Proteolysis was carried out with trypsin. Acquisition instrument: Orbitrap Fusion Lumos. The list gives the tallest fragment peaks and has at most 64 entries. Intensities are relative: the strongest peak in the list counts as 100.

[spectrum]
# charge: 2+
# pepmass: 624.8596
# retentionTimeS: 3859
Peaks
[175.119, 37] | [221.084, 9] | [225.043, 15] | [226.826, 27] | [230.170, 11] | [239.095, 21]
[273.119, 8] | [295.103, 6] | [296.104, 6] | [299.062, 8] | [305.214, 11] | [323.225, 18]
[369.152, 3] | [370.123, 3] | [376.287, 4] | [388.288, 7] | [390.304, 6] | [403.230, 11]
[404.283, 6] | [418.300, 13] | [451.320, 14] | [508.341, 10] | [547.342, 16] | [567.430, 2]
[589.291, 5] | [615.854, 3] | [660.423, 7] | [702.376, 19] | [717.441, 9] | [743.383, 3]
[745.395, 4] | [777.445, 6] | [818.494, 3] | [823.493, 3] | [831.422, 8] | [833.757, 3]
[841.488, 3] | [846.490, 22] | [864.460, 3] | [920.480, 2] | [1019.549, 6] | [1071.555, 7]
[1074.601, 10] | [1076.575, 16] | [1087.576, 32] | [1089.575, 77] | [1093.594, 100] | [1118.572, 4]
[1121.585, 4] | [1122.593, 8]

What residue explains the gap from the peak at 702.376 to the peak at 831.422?
For a gap of 129.046, the match is glutamate (E), with residue mass 129.043.

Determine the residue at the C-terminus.
Arginine, written R.

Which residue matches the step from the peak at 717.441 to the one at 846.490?
gap=129.049; residue=glutamate (E); residue mass=129.043

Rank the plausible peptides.
[TMTpro]-IELGEIDR, probability 0.99

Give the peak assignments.
175.119: y1 | 403.230: y3 | 589.291: y5 | 702.376: y6 | 831.422: y7 | 418.300: b1 | 547.342: b2 | 660.423: b3 | 717.441: b4 | 846.490: b5 | 1074.601: b7 | 273.119: y2-NH3 | 390.304: a1 | 818.494: a5 | 615.854: prec-H2O^2 | 305.214: whole tag

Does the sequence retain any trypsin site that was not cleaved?
It has none.

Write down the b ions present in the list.
b1, b2, b3, b4, b5 and b7.

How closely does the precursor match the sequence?
The theoretical m/z is 624.8596, which gives an error of 0.0 ppm.